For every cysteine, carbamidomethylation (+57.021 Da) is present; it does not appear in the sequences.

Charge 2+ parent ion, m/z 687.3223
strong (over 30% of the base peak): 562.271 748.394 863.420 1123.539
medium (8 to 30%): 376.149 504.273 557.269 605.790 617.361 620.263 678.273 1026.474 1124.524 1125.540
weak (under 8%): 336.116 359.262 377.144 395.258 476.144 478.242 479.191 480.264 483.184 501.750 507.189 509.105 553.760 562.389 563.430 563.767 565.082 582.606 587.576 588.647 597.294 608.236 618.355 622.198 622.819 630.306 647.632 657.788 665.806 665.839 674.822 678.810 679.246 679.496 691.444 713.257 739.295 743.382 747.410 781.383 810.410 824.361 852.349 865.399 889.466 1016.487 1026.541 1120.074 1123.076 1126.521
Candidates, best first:
1) YSPYDMLESIR (firm)
Mods: none; Molecular formula: C61H92N14O20S; Precursor mass error: -2.4 ppm; Matched intensity: 52%; Bond coverage: 7 of 10; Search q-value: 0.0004; Precursor neutral mass: 1372.630 Da; Order not fixed by the main ion series: E8-R11
Fragment matches: 376.15: int PYD, 504.27: y4, 507.19: int PYDM, 553.76: y9-NH3(2+), 562.27: y9(2+), 605.79: y10(2+), 608.24: b5-H2O, 617.36: y5, 678.81: parent-NH3(2+), 748.39: y6, 852.35: b7-H2O, 863.42: y7, 1026.47: y8, 1123.54: y9

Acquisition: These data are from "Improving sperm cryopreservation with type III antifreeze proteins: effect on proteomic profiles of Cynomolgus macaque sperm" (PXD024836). Sample conditions: organism: Macaca fascicularis; material: sperm. The sample was digested using trypsin. The peptides were measured on timsTOF Pro.